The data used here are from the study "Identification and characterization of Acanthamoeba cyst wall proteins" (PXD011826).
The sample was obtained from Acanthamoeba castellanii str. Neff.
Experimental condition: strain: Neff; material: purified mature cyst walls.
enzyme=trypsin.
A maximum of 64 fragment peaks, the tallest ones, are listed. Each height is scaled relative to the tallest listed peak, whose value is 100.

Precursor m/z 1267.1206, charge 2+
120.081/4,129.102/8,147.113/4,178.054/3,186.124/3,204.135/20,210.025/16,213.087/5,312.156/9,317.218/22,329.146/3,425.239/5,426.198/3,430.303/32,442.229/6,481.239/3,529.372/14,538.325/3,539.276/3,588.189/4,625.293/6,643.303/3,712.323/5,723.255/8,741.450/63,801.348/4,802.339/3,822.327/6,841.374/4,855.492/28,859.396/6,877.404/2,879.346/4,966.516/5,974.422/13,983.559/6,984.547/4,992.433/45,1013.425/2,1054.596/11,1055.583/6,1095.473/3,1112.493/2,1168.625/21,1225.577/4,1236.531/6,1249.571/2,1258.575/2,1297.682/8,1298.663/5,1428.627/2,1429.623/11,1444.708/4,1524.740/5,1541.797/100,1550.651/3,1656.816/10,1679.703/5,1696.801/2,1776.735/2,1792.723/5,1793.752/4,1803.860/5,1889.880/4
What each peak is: y14 at 1541.797, y7 at 741.450, b11 at 992.433, y4 at 430.303, y8 at 855.492, y3 at 317.218, y11 at 1168.625, y2 at 204.135, y5 at 529.372, b11-H2O at 974.422, y10 at 1054.596, y15 at 1656.816, internal PDV at 312.156, y12 at 1297.682, y1-H2O at 129.102, b5 at 442.229, y9 at 983.559, b10-H2O at 859.396, b8-H2O at 625.293, internal PDVL at 425.239, internal DP at 213.087, y9-NH3 at 966.516, b9-H2O at 712.323, imm(F) at 120.081, y1 at 147.113, y2-H2O at 186.124, internal PDVLL at 538.325, internal NPDV at 426.198, b6-H2O at 481.239, b8 at 643.303, internal GVGD at 329.146, b10 at 877.404
Proposed peptide: LGVGDGGSSFDPFENAQNPDVLLGK - 99%
Calculated monoisotopic mass: 2532.2132 Da
Cleavages seen: 15 of 24
Taxon: Acanthamoeba castellanii
Residues the ladder does not order: L1-D5, G6-S8, S9-F10, P12-F13, P19-D20